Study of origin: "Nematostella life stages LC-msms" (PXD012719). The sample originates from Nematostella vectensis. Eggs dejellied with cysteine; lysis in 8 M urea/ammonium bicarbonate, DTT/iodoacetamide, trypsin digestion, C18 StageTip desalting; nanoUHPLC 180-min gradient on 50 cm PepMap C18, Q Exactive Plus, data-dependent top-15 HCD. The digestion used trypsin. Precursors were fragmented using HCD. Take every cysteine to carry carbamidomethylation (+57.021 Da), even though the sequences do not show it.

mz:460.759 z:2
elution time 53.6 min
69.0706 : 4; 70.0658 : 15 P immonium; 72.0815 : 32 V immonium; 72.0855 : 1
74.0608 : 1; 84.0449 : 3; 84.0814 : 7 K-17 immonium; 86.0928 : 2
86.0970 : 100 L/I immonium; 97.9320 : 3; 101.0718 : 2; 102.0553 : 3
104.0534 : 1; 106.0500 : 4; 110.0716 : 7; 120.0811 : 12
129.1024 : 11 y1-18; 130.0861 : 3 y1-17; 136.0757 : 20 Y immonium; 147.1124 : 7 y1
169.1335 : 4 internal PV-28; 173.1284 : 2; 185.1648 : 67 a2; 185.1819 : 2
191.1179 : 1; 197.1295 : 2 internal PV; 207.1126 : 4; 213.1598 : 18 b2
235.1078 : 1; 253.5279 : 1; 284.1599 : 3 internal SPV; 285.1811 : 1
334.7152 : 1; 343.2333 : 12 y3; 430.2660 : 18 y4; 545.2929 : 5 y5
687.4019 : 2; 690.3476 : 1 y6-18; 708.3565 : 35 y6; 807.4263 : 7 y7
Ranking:
#1 IVYDSPVK: 0.99
PTMs: none
Molecular formula: C43H69N9O13
Monoisotopic mass: 919.5015 Da
Share of listed intensity explained: 86%
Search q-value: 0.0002
Protein: Orn/DAP/Arg decarboxylase 2 N-terminal domain-containing protein (NEMVEDRAFT_v1g237274, A7SHW6)
Protein positions: 105-112
Organism: Nematostella vectensis
Order not shown by the fragments: P6-V7